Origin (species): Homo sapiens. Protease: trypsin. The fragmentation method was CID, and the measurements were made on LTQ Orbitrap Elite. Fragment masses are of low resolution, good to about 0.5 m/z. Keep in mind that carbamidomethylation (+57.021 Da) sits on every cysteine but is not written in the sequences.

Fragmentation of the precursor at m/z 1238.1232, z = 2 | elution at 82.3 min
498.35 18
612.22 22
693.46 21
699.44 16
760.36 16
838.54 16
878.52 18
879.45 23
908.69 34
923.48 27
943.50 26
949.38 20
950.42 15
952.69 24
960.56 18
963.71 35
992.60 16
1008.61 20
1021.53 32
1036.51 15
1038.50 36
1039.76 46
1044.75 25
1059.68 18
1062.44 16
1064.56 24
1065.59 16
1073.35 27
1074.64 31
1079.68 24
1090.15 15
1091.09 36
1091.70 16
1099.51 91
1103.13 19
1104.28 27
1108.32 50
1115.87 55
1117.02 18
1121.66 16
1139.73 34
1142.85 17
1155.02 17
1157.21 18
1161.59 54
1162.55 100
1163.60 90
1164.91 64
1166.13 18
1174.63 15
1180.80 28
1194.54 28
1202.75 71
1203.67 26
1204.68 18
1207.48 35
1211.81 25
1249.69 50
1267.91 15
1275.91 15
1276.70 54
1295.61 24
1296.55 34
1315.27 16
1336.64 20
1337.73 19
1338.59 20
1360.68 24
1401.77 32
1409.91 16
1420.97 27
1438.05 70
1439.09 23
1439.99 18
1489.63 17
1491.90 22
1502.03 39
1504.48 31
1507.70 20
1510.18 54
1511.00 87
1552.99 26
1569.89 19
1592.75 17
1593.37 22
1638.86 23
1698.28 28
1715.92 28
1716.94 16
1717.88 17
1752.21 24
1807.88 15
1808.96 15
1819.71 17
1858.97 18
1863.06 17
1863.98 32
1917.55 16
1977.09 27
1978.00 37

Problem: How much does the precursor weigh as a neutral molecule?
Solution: Result 2474.232 Da; calc: (m/z − 1.00728) × 2.

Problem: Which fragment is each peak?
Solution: 498.35 y4+, 612.22 y5+, 760.36 b6+, 838.54 y7+, 923.48 b7+, 1021.53 b8-NH3+, 1038.50 b8+, 1039.76 y18++, 1079.68 y9+, 1108.32 y19++, 1115.87 b19++, 1121.66 b9-H2O+, 1139.73 b9+, 1180.80 y10+, 1295.61 b11+, 1420.97 y13-NH3+, 1438.05 y13+, 1439.09 y13+ 13C, 1491.90 b13-H2O+, 1552.99 y14+, 1715.92 y15+, 1716.94 y15+ 13C, 1863.06 y16+, 1863.98 b16+, 1977.09 y17+, 1978.00 b17+

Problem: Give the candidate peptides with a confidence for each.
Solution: LFHTNFYDTVGTIQLINDHVK (98%)

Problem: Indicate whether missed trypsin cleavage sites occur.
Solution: Count: 0.